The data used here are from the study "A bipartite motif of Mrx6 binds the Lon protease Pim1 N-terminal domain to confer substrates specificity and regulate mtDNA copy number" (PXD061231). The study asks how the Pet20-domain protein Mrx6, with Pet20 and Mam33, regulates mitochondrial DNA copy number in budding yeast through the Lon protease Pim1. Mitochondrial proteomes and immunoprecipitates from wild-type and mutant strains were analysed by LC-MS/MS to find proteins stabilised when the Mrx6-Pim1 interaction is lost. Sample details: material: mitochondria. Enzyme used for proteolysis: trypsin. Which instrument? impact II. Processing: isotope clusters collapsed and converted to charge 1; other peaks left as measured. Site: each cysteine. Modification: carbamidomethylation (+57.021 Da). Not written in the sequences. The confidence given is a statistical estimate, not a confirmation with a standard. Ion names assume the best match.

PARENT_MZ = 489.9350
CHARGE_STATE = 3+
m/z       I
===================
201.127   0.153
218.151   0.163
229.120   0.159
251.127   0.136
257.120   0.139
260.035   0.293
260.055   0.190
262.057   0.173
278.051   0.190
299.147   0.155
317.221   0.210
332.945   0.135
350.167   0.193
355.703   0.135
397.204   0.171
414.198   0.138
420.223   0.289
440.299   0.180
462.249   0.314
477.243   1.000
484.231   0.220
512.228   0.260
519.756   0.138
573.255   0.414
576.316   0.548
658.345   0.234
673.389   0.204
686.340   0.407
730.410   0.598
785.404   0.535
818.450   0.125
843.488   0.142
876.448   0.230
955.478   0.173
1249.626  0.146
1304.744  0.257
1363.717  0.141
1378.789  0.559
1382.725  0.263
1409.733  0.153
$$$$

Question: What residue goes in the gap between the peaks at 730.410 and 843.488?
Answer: The gap comes to 113.078. The residue that fits is leucine or isoleucine (L/I), residue mass 113.084.

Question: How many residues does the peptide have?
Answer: 14 amino acid residues.

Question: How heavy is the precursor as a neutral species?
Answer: The expression (m/z − 1.00728) × 3 evaluates to 1466.783 Da.

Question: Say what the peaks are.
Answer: y2 = 218.15, y3 = 317.22, y7 = 673.39, y8 = 730.41, y9 = 843.49, y13 = 1304.74, b4 = 512.23, b9²⁺ = 462.25, b10²⁺ = 519.76, y2-NH3 = 201.13, a4 = 484.23

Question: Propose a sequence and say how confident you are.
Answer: YPNHLIGGADLVAK (high, 99%)

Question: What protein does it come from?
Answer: Large ribosomal subunit protein uL1m (MRPL1, Q04599), residues 145 to 158.

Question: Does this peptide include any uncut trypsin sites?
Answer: No.

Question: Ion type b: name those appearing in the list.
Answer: b4, b9 and b10.

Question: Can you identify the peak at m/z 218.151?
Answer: m/z 218.151 is due to y2, that is, the last 2 residues (AK), charge 1+.